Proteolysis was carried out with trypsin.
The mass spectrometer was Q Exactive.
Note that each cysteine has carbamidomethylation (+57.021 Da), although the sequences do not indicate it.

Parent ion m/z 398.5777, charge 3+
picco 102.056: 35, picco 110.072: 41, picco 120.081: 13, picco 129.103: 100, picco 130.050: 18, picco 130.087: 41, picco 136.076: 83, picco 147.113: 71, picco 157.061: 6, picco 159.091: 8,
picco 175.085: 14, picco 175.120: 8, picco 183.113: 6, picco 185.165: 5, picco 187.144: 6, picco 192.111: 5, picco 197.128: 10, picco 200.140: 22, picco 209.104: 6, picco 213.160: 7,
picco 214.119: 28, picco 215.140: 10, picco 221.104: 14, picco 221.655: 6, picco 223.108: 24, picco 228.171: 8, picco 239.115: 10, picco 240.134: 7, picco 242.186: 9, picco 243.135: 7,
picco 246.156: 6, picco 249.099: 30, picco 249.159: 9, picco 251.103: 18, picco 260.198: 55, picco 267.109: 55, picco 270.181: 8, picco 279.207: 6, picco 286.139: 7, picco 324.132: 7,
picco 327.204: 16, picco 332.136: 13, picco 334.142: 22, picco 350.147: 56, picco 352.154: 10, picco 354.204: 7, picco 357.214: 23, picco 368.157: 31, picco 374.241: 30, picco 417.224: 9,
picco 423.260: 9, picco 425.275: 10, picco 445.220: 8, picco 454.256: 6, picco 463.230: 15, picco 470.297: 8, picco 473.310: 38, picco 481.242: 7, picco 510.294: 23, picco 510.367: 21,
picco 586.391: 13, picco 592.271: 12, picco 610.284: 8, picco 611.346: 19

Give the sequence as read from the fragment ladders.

With m/z 398.5777 and charge 3+, the precursor has a neutral mass of 1192.711 Da.

y series, read from the C-terminus, starting from water plus a proton (19.018):
y1 147.113: +128.095 = K
y2 260.198: +113.085 = L/I
y3 423.260: +163.062 = Y
y4 510.294: +87.034 = S
y5 611.346: +101.052 = T
Final y -> MH+: 582.37 = residues left unassigned

b ladder from the N-terminus, baseline proton = 1.007:
b2 228.171: +227.164 = possibly K + V (order not shown)
b3 357.214: +129.043 = E
b4 470.297: +113.083 = L/I

Across the two ladders, b 470.297 to the complement of y 611.346: 113.08 = L/I

What the steps support is <227.164>ELLTSYLK; they leave the rest open. I and L are not distinguished.

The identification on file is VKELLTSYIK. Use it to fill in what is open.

The gap of 227.164 is VK, calculated 227.163.
Peptide mass: 1192.707 Da (calculated).

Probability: 99%
Annotation:
y1 147.11
y2 260.20
y3 423.26
y4 510.29
y5 611.35
b2 228.17
b3 357.21
b4 470.30
y1-H2O 129.10
y1-NH3 130.09
y2-H2O 242.19
y6-NH3²⁺ 354.20
E immonium 102.06
Y immonium 136.08
Probable second peptide in the scan: EHTLELVNLK (3+, m/z 399.23): b2 267.11, b3 368.16, y3 374.24, y4 473.31, b4 481.24, y5 586.39, b5 610.28